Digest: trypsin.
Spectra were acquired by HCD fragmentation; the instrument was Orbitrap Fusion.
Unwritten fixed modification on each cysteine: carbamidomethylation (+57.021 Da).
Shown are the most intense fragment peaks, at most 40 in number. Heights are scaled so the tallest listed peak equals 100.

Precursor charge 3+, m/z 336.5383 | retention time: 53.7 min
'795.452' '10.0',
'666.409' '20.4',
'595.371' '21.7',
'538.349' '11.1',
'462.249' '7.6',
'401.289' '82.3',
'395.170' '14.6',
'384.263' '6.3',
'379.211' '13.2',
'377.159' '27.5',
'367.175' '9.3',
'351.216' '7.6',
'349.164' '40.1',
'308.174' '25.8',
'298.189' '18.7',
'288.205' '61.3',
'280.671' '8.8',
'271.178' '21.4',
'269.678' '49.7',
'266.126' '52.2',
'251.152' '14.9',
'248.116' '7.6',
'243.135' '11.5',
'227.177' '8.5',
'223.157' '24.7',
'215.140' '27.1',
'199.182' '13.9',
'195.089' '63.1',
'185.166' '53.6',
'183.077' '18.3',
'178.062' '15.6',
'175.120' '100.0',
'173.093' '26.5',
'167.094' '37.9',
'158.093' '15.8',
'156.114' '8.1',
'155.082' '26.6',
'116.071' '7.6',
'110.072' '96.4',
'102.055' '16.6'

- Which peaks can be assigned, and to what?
  175.120 (y1); 288.205 (y2); 401.289 (y3); 538.349 (y4); 269.678 (y4²⁺); 595.371 (y5); 298.189 (y5²⁺); 666.409 (y6); 795.452 (y7); 158.093 (y1-NH3); 271.178 (y2-NH3); 384.263 (y3-NH3); 185.166 (a2); 167.094 (int GH-CO); 195.089 (int GH); 199.182 (int IL-CO); 215.140 (int IE-CO); 223.157 (int HI-CO); 227.177 (int IL); 243.135 (int IE); 251.152 (int HI); 266.126 (int AGH); 308.174 (int GHI); 379.211 (int AGHI); 395.170 (int EAGH); 102.055 (Imm-E); 110.072 (Imm-H)

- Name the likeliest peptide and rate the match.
  VIEAGHILR
Confidence: 99%